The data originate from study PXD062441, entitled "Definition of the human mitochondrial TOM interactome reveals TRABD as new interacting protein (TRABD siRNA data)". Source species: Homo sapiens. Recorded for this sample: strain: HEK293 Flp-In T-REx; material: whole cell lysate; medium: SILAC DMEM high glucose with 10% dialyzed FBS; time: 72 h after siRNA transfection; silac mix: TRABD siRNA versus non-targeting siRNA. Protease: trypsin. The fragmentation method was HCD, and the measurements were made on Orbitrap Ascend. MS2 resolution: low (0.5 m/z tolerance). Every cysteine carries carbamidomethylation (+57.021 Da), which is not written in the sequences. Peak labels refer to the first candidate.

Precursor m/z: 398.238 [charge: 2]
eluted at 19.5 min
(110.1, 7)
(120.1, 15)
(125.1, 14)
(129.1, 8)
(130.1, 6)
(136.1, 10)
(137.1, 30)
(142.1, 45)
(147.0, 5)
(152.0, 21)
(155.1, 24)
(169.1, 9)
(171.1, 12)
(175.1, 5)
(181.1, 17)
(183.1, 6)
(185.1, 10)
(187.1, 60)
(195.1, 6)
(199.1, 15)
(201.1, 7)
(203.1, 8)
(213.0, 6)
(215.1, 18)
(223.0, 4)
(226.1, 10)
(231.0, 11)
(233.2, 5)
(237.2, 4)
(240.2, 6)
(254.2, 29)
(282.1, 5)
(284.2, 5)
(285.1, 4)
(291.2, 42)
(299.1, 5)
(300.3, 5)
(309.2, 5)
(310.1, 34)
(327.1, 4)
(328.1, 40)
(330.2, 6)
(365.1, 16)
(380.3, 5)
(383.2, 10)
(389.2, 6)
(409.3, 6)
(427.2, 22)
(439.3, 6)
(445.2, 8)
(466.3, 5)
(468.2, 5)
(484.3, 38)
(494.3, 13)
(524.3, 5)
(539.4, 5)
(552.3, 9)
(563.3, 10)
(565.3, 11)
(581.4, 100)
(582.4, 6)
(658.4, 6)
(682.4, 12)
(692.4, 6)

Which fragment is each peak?
y1 (155.1), y2 (254.2), y3 (383.2), y4 (484.3), y5 (581.4), y5²⁺ (291.2), y6 (682.4), b2 (215.1), y1-H2O (137.1), y2-NH3 (237.2), y4-H2O (466.3), y5-H2O (563.3), b5-H2O (524.3), a2 (187.1), a3 (284.2), y5+i (582.4)

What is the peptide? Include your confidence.
LTPTEVK[+8.0142]
How sure: 99%

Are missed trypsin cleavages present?
No site was missed.

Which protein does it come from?
Proteasome subunit alpha type-2 (PSMA2, P25787), residues 221 to 227.

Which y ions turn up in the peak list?
y1, y2, y3, y4, y5 and y6.

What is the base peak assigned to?
The annotation at m/z 581.4 is y5, which stands for the last 5 residues (PTEVK), charge 1+.